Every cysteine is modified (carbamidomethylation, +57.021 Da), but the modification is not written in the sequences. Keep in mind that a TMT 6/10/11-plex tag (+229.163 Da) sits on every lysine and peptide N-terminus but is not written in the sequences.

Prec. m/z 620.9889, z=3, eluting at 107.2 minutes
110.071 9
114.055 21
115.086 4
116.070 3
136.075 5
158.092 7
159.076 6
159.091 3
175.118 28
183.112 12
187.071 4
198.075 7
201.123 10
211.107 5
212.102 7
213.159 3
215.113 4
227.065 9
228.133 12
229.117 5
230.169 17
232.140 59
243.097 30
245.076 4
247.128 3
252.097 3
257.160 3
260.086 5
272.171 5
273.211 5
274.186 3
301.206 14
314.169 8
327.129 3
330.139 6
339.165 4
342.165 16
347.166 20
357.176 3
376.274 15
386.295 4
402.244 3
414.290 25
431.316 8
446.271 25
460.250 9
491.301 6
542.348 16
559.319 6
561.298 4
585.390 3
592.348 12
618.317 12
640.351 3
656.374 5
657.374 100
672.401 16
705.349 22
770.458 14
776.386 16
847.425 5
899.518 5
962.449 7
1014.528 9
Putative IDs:
1. ALQDLEN[Deamidated]AASGDATVR - secure
Modified residues: deamidation on N7
Calculated mass: 1859.9428 Da
Error: +1.1 ppm
Intensity explained: 55%
Bonds covered: 14 of 15
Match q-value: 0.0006
Protein match: Regulation of nuclear pre-mRNA domain-containing protein 1B (RPRD1B, Q9NQG5)
Location: 183-198
Stretches of unproven order: A13-T14
Assigned peaks: y1-NH3 = 158.092, int(AS) = 159.076, y1 = 175.118, int(TV-H2O) = 183.112, int(N[Deamidated]A) = 187.071, int(TV) = 201.123, int(EN[Deamidated]-H2O) = 227.065, int(DL) = 229.117, whole tag = 230.169, int(EN[Deamidated]) = 245.076, y2-NH3 = 257.160, int(SGD) = 260.086, a1 = 273.211, y2 = 274.186, b1 = 301.206, int(LQD) = 357.176, a2 = 386.295, b2 = 414.290, y4 = 446.271, b3 = 542.348, y5 = 561.298, y6 = 618.317, b4-NH3 = 640.351, b4 = 657.374, y7 = 705.349, b5 = 770.458, y8 = 776.386, y9 = 847.425, y10 = 962.449, b7 = 1014.528

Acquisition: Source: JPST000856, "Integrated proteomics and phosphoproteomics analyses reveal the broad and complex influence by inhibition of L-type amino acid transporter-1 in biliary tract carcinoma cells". Origin (species): Homo sapiens. Conditions of this sample: strain: KKU-213; material: biliary tract cancer cells; extract: whole proteome. Enzymatic digestion was performed using trypsin. Instrument = Q Exactive.